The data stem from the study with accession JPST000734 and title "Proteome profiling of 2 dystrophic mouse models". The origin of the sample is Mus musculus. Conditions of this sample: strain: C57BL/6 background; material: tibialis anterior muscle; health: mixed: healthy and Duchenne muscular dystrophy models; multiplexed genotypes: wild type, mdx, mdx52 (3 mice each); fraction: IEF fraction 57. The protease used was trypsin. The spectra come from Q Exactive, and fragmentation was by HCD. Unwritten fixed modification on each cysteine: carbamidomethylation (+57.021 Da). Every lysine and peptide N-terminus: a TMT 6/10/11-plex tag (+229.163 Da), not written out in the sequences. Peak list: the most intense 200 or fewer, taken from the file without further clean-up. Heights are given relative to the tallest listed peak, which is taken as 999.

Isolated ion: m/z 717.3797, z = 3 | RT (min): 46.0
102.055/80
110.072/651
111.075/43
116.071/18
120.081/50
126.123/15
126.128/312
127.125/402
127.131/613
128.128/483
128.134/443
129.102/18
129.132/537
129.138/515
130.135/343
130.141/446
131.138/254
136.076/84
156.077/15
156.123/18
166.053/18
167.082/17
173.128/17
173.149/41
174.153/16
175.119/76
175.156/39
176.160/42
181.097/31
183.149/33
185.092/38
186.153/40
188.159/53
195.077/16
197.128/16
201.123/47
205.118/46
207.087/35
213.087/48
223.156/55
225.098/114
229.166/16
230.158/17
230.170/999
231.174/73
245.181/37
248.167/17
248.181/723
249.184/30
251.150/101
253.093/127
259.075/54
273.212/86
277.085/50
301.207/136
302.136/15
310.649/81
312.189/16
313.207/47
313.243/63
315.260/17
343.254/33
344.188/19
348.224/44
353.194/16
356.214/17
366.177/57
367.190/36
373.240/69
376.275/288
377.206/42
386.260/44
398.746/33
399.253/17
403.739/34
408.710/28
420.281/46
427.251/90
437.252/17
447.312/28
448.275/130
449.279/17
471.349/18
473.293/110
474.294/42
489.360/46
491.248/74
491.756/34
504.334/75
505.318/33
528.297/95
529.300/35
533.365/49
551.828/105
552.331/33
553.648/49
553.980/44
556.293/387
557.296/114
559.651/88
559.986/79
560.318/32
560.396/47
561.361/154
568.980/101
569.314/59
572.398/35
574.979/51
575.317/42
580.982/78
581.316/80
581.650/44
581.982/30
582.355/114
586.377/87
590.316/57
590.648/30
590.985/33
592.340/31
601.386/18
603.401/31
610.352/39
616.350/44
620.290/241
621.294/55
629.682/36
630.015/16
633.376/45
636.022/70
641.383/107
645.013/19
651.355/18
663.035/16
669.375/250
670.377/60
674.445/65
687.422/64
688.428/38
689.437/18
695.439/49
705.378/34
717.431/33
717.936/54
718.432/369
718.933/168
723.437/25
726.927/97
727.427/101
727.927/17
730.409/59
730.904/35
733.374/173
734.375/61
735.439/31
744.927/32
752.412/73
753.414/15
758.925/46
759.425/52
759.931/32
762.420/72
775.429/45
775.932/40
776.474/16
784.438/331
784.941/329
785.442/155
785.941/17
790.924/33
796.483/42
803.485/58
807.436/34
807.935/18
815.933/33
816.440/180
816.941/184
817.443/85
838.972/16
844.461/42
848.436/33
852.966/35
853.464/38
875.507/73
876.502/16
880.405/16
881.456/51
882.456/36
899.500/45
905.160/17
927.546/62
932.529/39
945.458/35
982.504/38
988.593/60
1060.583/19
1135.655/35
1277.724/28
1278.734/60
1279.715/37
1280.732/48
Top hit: M[Oxidation]NEIM[Oxidation]ETLKDHLSV (prob. 0.90)
PTMs: oxidation on M1 and oxidation on M5; Chemical formula: C86[13C]8H158N20[15N]2O30S2; Calculated mass: 2149.1165 Da; Precursor error: +0.4 ppm; Matched intensity: 45%; Backbone bonds with an ion: 9 of 13; Organism: Mus musculus; Order not shown by the fragments: E6-L8, H11-L12, S13-V14
Ion assignments:
* 102.055 = imm. E
* 110.072 = imm. H
* 111.075 = imm. H isotope
* 126.123 = reporter
* 126.128 = reporter
* 127.125 = reporter
* 127.131 = reporter
* 128.128 = reporter
* 128.134 = reporter
* 129.132 = reporter
* 129.138 = reporter
* 130.135 = reporter
* 130.141 = reporter
* 131.138 = reporter
* 205.118 = y2
* 230.170 = tag ion
* 231.174 = tag ion isotope
* 377.206 = b1
* 427.251 = b2-CH4SO
* 437.252 = y4-H2O
* 491.248 = b2
* 556.293 = b3-CH4SO
* 557.296 = b3-CH4SO isotope
* 620.290 = b3
* 621.294 = b3 isotope
* 669.375 = b4-CH4SO
* 670.377 = b4-CH4SO isotope
* 705.378 = a4
* 733.374 = b4
* 734.375 = b4 isotope
* 790.924 = b9++
* 848.436 = b10++
* 880.405 = b5
* 927.546 = y6
* 945.458 = b6-CH4SO